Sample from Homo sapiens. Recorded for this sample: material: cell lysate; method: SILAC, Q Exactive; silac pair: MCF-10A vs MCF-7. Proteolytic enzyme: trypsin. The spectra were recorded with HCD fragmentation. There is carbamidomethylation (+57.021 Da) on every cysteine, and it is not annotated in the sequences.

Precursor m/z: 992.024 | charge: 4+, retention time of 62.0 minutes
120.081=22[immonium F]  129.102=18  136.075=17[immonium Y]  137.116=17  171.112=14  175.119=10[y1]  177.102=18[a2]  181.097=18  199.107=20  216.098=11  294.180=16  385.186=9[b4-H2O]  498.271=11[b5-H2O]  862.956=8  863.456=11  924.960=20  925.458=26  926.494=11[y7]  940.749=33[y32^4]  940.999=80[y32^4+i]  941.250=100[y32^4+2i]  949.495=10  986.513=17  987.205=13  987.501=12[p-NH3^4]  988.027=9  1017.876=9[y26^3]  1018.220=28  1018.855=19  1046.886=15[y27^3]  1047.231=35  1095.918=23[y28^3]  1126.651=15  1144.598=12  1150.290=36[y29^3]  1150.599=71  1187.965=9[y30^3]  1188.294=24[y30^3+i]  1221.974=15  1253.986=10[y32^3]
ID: GFPTIYFSPANKKLNPKKYEGGRELSDFISYLQR with an M+1 precursor
Posterior probability: 55%
Also possible: none